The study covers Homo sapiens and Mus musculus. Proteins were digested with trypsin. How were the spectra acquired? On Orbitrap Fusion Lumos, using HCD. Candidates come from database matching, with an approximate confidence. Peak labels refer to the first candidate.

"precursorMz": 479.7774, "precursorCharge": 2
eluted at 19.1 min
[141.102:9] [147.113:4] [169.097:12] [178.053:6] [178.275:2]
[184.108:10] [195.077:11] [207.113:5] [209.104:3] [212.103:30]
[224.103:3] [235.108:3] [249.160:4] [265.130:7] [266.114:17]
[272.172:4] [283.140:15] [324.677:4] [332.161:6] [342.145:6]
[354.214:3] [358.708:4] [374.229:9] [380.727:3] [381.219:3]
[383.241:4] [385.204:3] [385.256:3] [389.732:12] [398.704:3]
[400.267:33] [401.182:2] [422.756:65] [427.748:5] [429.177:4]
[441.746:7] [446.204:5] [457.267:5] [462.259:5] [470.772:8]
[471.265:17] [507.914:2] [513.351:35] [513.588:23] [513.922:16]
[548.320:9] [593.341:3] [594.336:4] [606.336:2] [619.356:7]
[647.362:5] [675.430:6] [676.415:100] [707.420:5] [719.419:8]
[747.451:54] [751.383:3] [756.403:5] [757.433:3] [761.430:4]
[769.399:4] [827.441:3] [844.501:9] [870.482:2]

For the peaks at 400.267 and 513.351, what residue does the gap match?
With a residue mass of 113.084, leucine or isoleucine (L/I) matches the gap of 113.084.

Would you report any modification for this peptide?
No, there is none to report.

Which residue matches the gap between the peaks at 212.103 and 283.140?
That is a gap of 71.037, so it matches alanine (A) (residue mass 71.037).

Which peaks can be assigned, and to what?
- y1 +K, 147.113
- y3 +PR, 400.267
- y4 +I, 513.351
- y5 +Y, 676.415
- y6 +A, 747.451
- y6^2+, 374.229
- y7 +P, 844.501
- y7^2+, 422.756
- b2 +NP, 212.103
- b3 +A, 283.140
- b4 +Y, 446.204
- y3-NH3, 383.241
- b2-NH3, 195.077
- b3-H2O, 265.130
- b3-NH3, 266.114
- b4-NH3, 429.177
- a2, 184.108
- precursor-H2O^2+, 470.772
- precursor-NH3^2+, 471.265
- int. PA-CO, 141.102
- int. PA, 169.097
- int. AY-CO, 207.113
- int. AY, 235.108
- int. PAY, 332.161

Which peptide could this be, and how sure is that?
* NPAYIPRK (confidence 99%)

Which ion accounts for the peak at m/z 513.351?
The peak at m/z 513.351 is y4: the last 4 residues (IPRK), charge 1+.

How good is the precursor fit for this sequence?
+0.7 ppm, based on a calculated m/z of 479.7771.

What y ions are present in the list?
y1, y3, y4, y5, y6 and y7.

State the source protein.
Protein CASC3 (CASC3, O15234, Homo sapiens), residues 178 to 185 (not unique: other genes encoding it, 1).